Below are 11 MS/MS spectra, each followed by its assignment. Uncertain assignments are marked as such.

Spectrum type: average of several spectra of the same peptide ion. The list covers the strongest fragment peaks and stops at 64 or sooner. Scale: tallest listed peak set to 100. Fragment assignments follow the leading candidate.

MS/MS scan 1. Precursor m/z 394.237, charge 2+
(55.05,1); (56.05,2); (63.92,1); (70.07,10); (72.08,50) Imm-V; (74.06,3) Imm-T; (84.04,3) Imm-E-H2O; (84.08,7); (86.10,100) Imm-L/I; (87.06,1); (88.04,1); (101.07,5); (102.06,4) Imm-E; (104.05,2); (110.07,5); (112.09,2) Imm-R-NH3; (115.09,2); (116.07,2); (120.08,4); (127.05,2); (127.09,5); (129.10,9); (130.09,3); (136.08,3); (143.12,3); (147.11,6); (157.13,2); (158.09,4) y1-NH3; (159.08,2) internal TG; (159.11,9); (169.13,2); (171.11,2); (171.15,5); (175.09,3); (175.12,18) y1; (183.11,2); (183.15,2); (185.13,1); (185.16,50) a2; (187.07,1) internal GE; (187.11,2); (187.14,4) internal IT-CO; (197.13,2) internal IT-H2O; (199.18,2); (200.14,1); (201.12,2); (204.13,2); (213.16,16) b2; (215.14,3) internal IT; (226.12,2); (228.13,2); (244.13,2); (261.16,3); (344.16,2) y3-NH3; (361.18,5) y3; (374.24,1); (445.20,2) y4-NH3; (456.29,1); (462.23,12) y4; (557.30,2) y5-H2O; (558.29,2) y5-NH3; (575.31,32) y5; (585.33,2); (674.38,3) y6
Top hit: IVITGER
Match probability: 0.80
Also possible: LVLTGER [0.15]; VLLTGER [0.05]

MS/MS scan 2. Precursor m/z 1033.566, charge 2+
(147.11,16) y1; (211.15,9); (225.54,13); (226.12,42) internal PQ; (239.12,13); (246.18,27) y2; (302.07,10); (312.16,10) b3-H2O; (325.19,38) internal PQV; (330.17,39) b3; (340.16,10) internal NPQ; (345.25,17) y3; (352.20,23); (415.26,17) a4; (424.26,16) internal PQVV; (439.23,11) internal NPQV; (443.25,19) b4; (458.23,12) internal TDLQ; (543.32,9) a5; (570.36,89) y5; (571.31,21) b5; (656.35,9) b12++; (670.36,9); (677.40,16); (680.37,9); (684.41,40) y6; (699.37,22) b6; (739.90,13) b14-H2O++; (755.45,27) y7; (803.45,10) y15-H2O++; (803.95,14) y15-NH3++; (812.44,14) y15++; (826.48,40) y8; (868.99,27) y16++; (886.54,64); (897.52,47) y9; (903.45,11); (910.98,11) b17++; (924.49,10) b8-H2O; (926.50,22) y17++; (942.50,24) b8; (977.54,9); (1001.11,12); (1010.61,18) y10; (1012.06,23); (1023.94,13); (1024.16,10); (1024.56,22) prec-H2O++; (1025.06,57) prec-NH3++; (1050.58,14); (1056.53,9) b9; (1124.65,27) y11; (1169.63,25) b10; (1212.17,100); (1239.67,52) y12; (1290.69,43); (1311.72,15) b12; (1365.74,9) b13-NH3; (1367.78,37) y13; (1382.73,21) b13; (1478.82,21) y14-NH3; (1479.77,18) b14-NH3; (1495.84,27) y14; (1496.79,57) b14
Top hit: LTDLQQKDNLAAANPQVVK
Match probability: 0.99

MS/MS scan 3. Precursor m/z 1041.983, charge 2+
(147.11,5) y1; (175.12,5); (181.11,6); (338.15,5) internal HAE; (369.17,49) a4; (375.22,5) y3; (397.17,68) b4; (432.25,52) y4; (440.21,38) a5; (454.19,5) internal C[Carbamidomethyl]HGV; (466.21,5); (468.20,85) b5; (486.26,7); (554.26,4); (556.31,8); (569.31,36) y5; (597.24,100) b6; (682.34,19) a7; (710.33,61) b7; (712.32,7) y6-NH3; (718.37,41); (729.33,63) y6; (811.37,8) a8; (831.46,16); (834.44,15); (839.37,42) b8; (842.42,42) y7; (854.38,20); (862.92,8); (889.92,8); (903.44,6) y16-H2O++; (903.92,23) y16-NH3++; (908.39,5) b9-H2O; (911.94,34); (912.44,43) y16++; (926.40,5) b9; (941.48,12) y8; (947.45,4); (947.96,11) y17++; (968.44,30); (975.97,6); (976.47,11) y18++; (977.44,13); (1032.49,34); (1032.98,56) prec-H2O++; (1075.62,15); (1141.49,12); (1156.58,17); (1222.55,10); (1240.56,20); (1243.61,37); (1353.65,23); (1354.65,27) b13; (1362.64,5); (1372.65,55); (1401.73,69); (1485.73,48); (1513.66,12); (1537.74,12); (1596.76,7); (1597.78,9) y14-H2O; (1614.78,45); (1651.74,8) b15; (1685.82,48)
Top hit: MGAHAEIESN[Deamidated]TVIC[Carbamidomethyl]HGVEK
Match probability: 0.99

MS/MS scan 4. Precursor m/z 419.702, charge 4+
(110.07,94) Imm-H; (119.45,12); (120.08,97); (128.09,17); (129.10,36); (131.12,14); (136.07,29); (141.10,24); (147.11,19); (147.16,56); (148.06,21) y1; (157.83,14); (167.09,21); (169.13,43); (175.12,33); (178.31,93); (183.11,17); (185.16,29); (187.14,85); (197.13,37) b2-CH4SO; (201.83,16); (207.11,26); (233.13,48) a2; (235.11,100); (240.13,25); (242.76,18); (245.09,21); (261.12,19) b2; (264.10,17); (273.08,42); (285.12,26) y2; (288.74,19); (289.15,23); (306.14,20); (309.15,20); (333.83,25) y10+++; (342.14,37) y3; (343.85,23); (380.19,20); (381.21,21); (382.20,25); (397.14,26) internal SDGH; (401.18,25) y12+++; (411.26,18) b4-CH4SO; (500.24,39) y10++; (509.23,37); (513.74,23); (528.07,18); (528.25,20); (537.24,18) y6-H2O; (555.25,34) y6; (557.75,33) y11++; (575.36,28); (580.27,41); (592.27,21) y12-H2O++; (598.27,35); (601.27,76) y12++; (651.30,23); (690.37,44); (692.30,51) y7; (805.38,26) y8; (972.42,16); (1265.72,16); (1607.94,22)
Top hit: M[Oxidation]LTLSDGHLHGGVGHE
Match probability: 0.99

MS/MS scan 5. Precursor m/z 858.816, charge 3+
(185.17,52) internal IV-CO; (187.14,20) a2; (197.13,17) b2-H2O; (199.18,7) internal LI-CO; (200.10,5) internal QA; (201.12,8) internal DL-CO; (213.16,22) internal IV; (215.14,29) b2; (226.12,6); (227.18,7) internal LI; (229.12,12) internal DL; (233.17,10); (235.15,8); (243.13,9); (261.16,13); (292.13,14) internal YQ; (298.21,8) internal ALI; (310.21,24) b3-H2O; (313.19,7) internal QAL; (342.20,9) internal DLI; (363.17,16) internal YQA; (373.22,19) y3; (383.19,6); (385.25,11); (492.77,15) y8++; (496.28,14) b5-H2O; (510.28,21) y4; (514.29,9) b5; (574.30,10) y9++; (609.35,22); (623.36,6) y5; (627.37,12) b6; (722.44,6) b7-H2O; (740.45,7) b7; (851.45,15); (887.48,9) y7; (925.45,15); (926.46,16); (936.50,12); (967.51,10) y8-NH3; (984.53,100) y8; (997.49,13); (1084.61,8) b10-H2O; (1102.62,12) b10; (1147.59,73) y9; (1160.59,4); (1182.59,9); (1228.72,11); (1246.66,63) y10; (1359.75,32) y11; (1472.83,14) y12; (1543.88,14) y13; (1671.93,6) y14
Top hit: LTLADLIYQALIVYPTYIHPTR
Match probability: 0.99

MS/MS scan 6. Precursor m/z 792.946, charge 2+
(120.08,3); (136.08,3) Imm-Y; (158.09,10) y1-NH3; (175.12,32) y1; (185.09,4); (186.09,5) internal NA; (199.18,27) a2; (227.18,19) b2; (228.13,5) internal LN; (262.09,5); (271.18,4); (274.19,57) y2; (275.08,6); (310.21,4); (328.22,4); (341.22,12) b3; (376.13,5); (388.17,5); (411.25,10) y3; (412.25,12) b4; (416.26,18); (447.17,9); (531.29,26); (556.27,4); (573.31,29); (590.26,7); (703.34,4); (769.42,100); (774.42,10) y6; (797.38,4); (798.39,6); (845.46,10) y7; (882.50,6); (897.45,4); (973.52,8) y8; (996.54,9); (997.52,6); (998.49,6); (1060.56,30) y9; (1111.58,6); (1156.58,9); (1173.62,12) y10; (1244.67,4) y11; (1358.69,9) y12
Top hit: LLNALSQASYIHVR
Match probability: 0.99

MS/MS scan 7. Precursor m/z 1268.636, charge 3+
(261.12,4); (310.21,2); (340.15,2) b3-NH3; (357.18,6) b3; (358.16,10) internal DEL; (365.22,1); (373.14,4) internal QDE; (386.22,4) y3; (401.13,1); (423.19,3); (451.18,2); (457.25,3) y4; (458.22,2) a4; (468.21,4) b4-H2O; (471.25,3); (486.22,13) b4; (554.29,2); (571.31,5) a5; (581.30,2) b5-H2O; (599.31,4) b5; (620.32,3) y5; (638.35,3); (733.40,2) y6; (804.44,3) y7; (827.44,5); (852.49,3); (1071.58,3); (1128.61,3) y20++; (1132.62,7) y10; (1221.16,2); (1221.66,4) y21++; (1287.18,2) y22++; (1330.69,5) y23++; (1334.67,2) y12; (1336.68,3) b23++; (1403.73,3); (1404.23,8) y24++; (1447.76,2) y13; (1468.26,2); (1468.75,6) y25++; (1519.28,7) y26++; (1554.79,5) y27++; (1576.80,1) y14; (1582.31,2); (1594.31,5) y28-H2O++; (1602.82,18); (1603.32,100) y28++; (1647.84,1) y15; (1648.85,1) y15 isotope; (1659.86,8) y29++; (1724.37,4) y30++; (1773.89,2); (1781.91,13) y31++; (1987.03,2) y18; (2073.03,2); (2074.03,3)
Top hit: LQDELPATEFSMWIRPLQ[Deamidated]AELSDNTLALYAPNR
Match probability: 0.95

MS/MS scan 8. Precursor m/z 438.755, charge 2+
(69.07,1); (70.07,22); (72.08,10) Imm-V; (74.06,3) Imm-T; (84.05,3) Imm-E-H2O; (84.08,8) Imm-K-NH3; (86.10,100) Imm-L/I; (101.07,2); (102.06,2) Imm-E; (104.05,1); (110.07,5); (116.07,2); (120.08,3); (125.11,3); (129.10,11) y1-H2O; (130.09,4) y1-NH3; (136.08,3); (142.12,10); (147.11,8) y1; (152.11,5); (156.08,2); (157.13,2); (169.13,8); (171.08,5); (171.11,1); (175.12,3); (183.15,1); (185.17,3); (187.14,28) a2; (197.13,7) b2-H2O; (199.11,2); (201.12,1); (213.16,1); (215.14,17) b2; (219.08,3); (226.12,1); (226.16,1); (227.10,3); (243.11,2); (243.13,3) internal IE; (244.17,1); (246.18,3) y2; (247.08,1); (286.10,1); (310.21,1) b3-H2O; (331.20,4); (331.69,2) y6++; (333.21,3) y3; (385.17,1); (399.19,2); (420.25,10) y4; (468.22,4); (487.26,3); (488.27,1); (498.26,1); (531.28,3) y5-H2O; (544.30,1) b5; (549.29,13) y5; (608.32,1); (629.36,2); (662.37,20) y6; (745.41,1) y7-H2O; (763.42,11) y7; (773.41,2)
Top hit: LTIESSVK
Match probability: 0.99

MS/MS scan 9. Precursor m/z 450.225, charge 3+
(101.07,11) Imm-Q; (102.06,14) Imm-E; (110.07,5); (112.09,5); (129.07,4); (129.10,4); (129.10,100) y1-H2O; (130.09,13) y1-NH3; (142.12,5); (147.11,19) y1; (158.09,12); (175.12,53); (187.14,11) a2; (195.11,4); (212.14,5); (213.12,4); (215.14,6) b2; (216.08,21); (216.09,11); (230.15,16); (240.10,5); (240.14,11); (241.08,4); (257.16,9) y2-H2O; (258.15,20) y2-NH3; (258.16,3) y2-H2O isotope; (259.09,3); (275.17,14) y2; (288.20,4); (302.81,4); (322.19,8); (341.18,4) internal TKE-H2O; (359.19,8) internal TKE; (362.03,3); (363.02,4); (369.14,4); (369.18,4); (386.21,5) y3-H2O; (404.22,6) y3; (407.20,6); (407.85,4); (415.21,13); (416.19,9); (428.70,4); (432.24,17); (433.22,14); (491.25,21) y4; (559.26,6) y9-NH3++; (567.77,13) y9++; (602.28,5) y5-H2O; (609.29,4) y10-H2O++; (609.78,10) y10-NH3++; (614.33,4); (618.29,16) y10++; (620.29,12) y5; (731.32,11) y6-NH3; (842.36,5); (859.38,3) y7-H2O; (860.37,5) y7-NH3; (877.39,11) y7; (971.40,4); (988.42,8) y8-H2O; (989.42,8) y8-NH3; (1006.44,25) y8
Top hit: LTKEEQESEQK
Match probability: 0.99

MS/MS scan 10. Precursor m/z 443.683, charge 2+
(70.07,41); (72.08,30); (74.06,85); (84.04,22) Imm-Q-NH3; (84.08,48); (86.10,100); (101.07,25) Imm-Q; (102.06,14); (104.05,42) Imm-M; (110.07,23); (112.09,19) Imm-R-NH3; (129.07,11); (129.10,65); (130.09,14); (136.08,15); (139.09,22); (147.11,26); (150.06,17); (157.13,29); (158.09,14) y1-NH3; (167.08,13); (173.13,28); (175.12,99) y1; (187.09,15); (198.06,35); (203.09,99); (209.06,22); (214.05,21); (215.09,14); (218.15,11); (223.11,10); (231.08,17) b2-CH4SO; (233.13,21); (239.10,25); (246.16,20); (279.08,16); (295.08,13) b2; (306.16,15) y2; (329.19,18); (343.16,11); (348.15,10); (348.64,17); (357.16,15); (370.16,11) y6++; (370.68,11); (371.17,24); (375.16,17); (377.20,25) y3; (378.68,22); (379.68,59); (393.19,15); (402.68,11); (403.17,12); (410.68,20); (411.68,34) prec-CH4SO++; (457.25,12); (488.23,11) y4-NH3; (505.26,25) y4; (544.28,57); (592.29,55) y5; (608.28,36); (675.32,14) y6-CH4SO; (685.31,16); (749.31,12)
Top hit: M[Oxidation]M[Oxidation]SQAMR
Match probability: 0.99

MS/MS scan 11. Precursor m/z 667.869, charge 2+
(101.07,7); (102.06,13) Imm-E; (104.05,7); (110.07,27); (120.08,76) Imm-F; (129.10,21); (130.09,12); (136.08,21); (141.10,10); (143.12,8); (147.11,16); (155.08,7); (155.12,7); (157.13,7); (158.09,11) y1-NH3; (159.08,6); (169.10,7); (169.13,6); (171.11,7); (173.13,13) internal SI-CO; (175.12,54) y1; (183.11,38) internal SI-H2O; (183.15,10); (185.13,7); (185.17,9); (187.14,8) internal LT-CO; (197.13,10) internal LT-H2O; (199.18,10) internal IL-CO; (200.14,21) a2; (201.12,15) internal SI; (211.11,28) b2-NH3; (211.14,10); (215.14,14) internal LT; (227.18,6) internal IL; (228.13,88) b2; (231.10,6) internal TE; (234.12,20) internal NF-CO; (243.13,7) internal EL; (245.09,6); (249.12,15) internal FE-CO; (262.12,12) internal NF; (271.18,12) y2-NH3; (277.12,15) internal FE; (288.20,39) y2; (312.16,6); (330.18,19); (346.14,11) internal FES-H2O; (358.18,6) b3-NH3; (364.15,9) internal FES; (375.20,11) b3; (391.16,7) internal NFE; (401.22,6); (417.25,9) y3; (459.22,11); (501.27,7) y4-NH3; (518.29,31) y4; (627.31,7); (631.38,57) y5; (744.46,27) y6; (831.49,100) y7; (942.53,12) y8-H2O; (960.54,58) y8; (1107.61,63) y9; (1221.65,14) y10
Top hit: LNFESILTELR
Match probability: 0.99

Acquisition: Sample origin: Escherichia coli. Which fragmentation method? HCD.